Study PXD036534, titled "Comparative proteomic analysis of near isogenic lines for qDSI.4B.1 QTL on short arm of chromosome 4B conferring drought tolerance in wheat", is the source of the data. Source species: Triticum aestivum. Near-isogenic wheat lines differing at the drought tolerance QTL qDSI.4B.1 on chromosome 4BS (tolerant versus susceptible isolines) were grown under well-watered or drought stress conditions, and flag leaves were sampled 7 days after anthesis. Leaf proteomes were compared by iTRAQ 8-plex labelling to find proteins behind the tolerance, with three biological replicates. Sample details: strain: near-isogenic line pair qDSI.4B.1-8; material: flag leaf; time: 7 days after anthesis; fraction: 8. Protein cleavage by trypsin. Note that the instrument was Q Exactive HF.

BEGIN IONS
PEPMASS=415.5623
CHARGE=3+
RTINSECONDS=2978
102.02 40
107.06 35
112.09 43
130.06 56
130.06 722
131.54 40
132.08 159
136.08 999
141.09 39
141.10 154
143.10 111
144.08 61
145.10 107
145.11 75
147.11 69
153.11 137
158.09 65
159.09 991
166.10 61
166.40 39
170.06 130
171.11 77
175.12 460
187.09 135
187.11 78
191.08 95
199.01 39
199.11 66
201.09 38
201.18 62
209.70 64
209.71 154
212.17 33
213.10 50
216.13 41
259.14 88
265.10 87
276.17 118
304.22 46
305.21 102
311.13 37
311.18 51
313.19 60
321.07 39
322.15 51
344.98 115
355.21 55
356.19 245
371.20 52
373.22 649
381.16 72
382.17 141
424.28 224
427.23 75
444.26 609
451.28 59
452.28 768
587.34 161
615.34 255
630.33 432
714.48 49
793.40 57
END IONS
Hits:
  [iTRAQ8plex]-FYWAPTR: confident, 99%
Elemental formula: C54[13C]7H85N14[15N]O13; Precursor error: -0.5 ppm; Explained intensity: 64%; Backbone bonds with an ion: 6 of 6; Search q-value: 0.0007; Observed mass: 1243.665 Da; Stretches of unproven order: none
Ion assignments: 175.12 y(1); 276.17 y(2); 373.22 y(3); 187.11 y(3)²⁺; 444.26 y(4); 630.33 y(5); 793.40 y(6); 452.28 b(1); 615.34 b(2); 158.09 y(1)-NH3; 259.14 y(2)-NH3; 355.21 y(3)-H2O; 356.19 y(3)-NH3; 427.23 y(4)-NH3; 424.28 a(1); 587.34 a(2); 171.11 internal PT-CO; 199.11 internal PT; 112.09 Imm-R-NH3; 136.08 Imm-Y; 159.09 Imm-W